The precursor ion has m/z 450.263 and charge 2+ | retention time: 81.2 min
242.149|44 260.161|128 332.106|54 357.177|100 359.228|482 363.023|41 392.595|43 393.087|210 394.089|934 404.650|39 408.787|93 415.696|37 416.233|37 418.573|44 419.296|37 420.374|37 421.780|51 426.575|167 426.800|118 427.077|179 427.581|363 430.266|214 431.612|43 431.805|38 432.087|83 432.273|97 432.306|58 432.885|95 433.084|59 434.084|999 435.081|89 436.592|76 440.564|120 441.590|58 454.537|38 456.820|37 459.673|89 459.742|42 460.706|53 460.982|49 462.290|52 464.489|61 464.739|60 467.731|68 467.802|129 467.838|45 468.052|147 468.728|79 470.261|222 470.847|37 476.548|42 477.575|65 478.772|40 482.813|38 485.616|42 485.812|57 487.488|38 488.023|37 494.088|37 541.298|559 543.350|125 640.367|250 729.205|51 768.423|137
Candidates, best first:
1. GEGLLAVQI [very likely]
Modifications: none; Elemental formula: C40H70N10O13; Explained intensity: 28%; Bonds covered: 5 of 8; Measured neutral mass: 898.511 Da; Stretches of unproven order: G1-L4
Peak identities:
242.149	y_2-H2O
260.161	y_2
357.177	b_4
359.228	y_3
430.266	y_4
470.261	b_5
541.298	b_6
543.350	y_5
640.367	b_7
768.423	b_8

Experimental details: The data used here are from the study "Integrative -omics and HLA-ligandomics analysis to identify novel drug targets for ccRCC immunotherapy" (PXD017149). The origin of the sample is Homo sapiens. The sample: material: tumor tissue; clinical group: clear cell renal cell carcinoma; extract: HLA class I peptides (W6/32 immunoprecipitation). Digestion enzyme: none used. Acquired on LTQ Orbitrap with CID.